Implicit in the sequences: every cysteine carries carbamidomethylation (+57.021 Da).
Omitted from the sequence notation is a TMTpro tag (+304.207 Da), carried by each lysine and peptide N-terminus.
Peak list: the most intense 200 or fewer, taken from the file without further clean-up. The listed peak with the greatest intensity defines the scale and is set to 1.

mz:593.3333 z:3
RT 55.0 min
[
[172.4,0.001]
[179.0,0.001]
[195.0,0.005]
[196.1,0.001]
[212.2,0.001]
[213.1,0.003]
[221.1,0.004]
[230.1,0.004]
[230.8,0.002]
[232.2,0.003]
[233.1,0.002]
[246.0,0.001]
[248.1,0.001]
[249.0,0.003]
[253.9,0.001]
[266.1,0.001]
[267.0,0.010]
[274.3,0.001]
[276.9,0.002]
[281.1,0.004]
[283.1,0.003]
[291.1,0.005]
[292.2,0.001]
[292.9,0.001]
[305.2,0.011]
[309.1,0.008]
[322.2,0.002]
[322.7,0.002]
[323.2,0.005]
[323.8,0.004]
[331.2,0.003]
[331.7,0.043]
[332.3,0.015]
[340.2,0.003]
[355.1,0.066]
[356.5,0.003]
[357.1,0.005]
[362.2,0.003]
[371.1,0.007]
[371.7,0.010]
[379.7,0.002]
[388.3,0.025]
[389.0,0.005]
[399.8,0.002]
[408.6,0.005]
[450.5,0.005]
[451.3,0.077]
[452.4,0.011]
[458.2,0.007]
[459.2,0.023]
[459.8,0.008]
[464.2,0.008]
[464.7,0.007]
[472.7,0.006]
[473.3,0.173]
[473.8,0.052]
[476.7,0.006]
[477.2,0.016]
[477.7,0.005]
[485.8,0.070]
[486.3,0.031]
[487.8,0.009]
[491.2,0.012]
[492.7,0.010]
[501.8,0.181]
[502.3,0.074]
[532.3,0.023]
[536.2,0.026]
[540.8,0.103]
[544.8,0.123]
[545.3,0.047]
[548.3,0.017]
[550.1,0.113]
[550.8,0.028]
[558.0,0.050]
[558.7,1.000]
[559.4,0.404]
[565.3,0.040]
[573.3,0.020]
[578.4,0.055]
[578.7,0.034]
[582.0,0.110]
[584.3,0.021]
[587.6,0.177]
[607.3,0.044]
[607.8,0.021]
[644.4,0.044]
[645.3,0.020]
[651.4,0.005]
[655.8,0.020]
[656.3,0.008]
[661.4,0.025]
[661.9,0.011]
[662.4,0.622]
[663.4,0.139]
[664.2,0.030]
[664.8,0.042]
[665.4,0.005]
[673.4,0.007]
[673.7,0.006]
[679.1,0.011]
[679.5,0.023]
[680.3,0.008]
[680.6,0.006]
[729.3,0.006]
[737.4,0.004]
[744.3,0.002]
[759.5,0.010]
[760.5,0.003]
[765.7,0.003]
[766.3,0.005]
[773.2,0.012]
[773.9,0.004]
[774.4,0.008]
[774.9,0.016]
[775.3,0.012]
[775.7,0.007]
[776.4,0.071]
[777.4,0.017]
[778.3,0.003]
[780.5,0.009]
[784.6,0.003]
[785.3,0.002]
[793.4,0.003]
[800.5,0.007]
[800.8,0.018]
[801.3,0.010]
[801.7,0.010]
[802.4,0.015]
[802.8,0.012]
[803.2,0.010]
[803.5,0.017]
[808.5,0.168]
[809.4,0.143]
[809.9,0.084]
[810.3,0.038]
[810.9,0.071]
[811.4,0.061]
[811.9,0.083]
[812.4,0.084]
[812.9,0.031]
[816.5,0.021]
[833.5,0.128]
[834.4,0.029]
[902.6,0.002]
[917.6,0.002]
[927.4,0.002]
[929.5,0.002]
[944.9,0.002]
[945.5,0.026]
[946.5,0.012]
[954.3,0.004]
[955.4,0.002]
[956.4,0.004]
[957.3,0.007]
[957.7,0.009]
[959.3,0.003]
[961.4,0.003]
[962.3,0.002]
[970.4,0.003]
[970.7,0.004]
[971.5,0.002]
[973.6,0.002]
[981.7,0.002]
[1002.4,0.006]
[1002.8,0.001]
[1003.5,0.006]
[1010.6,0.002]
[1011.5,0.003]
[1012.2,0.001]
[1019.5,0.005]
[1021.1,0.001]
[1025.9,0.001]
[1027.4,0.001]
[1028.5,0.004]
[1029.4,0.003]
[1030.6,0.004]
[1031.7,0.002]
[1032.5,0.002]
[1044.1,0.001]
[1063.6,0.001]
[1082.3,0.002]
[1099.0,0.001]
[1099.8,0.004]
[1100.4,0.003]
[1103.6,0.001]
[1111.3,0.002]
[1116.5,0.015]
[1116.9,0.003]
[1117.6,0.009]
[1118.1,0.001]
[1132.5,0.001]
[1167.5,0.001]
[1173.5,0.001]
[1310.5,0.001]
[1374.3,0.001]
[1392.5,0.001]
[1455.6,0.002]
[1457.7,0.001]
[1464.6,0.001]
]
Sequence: GGLFEHGNPNK, secure, 99%
Modified residues: only the fixed ones | Monoisotopic mass: 1776.9768 Da | Mass error: +0.7 ppm | Intensity explained: 56% | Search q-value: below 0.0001 | Measured neutral mass: 1776.978 Da | Stretches of unproven order: G1-L3
Peak annotations: b8++ = 558.7, y3 = 662.4, b7++ = 501.8, p-H2O+++ = 587.6, b6++ = 473.3, b5 = 808.5, y3 isotope = 663.4, y5 = 833.5, y7++ or b8-H2O++ = 550.1, y1 = 451.3, y4 = 776.4, y6++ = 485.8, b9++ = 607.3, y3-H2O = 644.4, y3++ = 331.7, b10++ = 664.8, y2 = 565.3, y5 isotope = 834.4, b6 = 945.5, b4-H2O = 661.4, b4 = 679.5, b3 = 532.3, y5-NH3 = 816.5, y3-H2O isotope = 645.3, y4 isotope = 777.4, b6 isotope = 946.5, y1 isotope = 452.4

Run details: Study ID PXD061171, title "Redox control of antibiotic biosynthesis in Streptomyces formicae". Sample from Streptomyces formicae. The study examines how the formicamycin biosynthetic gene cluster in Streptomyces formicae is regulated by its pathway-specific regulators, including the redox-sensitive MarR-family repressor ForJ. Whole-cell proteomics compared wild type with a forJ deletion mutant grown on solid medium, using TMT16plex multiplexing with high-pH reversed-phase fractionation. Experimental condition: material: whole-cell biomass; medium: SFM agar; time: 5 days growth. Proteins were subjected to digestion with trypsin. For these measurements the instrument was Orbitrap Eclipse and fragmentation was done by CID. MS2 resolution: low (0.5 m/z tolerance).